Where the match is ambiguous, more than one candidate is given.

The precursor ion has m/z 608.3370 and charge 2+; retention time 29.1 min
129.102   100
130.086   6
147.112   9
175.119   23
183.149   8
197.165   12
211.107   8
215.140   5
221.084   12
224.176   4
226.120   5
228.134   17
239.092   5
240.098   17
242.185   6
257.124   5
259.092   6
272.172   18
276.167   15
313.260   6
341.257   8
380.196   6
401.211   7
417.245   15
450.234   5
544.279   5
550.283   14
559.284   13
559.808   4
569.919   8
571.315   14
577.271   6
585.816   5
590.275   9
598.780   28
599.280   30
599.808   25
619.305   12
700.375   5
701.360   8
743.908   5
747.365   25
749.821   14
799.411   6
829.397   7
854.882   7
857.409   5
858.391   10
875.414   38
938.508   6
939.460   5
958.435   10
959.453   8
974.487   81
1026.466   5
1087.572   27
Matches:
#1 KIVQQSDLER | 99%
Molecular formula: C51H90N16O18; Calculated monoisotopic mass: 1214.6619 Da; Intensity explained: 34%; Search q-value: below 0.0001; Residues the ladder does not order: S6-D7, L8-E9
Interpreted peaks:
ion	m/z
y1 +R	175.119
y3 +LE	417.245
y5 +SD	619.305
y6 +Q	747.365
y7 +Q	875.414
y8 +V	974.487
y9 +I	1087.572
b2 +KI	242.185
b3 +V	341.257
y7-H2O	857.409
y7-NH3	858.391
b2-H2O	224.176
a3	313.260

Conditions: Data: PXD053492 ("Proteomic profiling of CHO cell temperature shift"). Taxonomy: Cricetulus griseus. The sample: strain: CHO-K1 (monoclonal antibody producing); material: cells; medium: SFM-II; treatment: temperature shift to 31 °C. Proteins were digested with trypsin. These are HCD spectra acquired on Orbitrap Eclipse.